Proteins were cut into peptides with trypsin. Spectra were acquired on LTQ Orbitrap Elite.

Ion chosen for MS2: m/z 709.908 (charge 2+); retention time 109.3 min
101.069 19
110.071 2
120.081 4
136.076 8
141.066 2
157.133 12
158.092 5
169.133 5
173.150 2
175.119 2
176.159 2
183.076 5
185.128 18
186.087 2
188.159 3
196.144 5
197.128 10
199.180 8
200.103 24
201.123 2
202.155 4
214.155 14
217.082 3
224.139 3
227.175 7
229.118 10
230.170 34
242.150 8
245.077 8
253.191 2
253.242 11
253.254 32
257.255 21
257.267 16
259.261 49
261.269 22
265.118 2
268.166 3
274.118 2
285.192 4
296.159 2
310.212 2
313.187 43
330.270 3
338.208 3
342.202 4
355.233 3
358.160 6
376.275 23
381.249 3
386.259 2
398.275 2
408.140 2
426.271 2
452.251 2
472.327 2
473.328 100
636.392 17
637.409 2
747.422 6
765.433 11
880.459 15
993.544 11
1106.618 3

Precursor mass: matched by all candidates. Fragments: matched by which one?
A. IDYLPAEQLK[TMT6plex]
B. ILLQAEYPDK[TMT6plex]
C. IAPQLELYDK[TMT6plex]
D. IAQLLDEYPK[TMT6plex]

Option D, IAQLLDEYPK[TMT6plex].

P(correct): 0.99
Ion assignments: {"101.069": "Q immonium", "136.076": "Y immonium", "157.133": "a(2)", "185.128": "b(2)", "199.180": "internal-LL-CO", "200.103": "internal-AQ", "201.123": "internal-LD-CO", "214.155": "internal-QL-CO", "217.082": "internal-DE-CO", "227.175": "internal-LL", "229.118": "internal-LD", "230.170": "intact tag", "242.150": "internal-QL", "245.077": "internal-DE", "285.192": "a(3)", "296.159": "b(3)-NH3", "313.187": "b(3)", "342.202": "internal-LLD", "355.233": "internal-QLL", "358.160": "internal-LDE", "376.275": "y(1)", "398.275": "a(4)", "408.140": "internal-DEY", "426.271": "b(4)", "473.328": "y(2)", "636.392": "y(3)", "747.422": "y(4)-H2O", "765.433": "y(4)", "880.459": "y(5)", "993.544": "y(6)", "1106.618": "y(7)"}